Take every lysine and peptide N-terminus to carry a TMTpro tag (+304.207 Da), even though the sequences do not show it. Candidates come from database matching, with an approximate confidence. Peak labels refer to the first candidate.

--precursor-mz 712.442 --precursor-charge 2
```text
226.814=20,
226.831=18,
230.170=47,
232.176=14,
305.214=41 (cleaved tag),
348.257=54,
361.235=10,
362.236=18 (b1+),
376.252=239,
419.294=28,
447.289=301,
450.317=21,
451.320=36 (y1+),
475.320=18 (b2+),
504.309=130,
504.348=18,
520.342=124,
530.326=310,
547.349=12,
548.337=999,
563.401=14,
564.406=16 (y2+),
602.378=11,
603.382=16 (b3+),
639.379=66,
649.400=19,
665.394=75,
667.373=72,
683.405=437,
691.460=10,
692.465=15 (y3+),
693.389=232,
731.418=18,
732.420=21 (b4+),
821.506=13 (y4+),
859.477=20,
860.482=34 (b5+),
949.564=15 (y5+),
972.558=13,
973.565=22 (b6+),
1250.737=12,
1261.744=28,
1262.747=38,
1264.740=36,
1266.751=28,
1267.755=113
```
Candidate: GIQEQLK (prob. 90%)
Modifications: only the fixed ones
Elemental formula: C51[13C]14H112N12[15N]4O18
Calculated mass: 1422.8692 Da
Cleavages seen: 6 of 6
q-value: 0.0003
Neutral mass: 1422.869 Da
Order not shown by the fragments: none

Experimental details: Peptides were generated by digestion with trypsin. Instrument | Orbitrap Fusion Lumos.